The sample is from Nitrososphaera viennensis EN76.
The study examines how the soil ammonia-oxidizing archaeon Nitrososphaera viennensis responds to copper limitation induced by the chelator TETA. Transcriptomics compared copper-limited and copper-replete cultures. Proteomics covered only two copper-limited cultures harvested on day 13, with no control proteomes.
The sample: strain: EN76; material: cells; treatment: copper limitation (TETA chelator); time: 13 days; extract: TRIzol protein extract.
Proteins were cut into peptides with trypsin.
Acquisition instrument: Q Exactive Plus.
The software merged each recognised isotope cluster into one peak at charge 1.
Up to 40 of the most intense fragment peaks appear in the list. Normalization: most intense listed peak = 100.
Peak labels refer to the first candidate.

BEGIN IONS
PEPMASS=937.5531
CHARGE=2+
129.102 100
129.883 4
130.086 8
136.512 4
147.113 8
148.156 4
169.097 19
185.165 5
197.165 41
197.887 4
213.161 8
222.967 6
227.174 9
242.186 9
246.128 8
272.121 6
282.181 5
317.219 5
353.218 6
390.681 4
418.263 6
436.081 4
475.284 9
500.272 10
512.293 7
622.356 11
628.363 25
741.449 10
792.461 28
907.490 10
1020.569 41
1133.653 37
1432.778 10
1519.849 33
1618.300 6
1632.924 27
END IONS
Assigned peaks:
147.113	y1 +K
317.219	y3 +GI
418.263	y4 +T
475.284	y5 +G
622.356	y6 +F
792.461	y8 +GI
907.490	y9 +D
1020.569	y10 +L
1133.653	y11 +I
1519.849	y15
1632.924	y16 +L
242.186	b2 +KI
628.363	b6
741.449	b7 +I
129.102	y1-H2O
130.086	y1-NH3
227.174	internal IL
Possible peptides:
  KILSADIILDGIFGTGIK (firm)
Mods: none
Calculated monoisotopic mass: 1873.0925 Da
Backbone bonds with an ion: 12 of 17
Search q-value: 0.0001
From protein: NAD(P)H-hydrate epimerase (nnrE, A0A060HGH1)
Position in protein: 130-147
Species: Nitrososphaera viennensis
Neutral mass: 1873.092 Da
Order taken from the database: K1-I2, S4-D6, G11-I12, G16-I17